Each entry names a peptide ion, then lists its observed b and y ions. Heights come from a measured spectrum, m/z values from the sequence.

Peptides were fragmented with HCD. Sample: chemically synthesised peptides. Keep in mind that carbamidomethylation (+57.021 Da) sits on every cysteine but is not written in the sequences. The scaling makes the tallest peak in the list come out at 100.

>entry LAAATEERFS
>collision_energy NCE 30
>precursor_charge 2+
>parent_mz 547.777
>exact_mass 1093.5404
(106.050 2) [y1];
(185.128 100) [b2];
(253.118 3) [y2];
(256.166 54) [b3];
(327.203 10) [b4];
(384.680 10) [y6(2+)];
(409.219 7) [y3];
(420.198 3) [y7(2+)];
(421.722 3) [b8(2+)];
(428.250 2) [b5];
(455.717 4) [y8(2+)];
(491.235 2) [y9(2+)];
(538.262 24) [y4];
(667.305 30) [y5];
(768.352 74) [y6];
(839.389 51) [y7];
(842.437 2) [b8];
(910.427 97) [y8];
(981.464 30) [y9]

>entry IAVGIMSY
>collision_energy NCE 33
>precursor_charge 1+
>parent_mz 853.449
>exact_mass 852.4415
(182.081 5) [y1];
(185.128 28) [b2];
(269.113 27) [y2];
(284.197 20) [b3];
(341.218 100) [b4];
(400.154 17) [y3];
(454.302 22) [b5];
(585.343 3) [b6];
(669.328 4) [y6];
(672.375 2) [b7]

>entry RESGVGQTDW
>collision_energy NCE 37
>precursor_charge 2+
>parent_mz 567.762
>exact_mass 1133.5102
(205.097 67) [y1];
(265.140 1) [b5(2+)];
(286.151 6) [b2];
(293.651 3) [b6(2+)];
(320.124 35) [y2];
(373.183 5) [b3];
(408.204 2) [b8(2+)];
(421.172 3) [y3];
(430.204 26) [b4];
(529.273 75) [b5];
(586.294 45) [b6];
(714.353 52) [b7];
(815.401 16) [b8];
(930.428 100) [b9]

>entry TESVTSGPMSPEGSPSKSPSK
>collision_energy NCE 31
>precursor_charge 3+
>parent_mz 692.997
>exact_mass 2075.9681
(147.113 9) [y1];
(231.098 99) [b2];
(234.145 2) [y2];
(318.130 42) [b3];
(331.198 26) [y3];
(365.708 7) [y7(2+)];
(417.198 5) [b4];
(418.230 17) [y4];
(437.735 2) [y9(2+)];
(518.246 5) [b5];
(546.325 3) [y5];
(550.783 34) [y11(2+)];
(594.299 20) [y12(2+)];
(605.278 3) [b6];
(659.819 2) [y13(2+)];
(662.299 2) [b7];
(708.345 43) [y14(2+)];
(730.409 34) [y7];
(736.856 63) [y15(2+)];
(780.372 61) [y16(2+)];
(817.441 5) [y8];
(830.896 100) [y17(2+)];
(874.463 21) [y9];
(880.430 20) [y18(2+)];
(923.946 71) [y19(2+)];
(1003.505 8) [y10];
(1100.558 84) [y11];
(1187.590 26) [y12];
(1318.631 5) [y13];
(1415.683 5) [y14];
(1472.705 2) [y15];
(1559.737 2) [y16]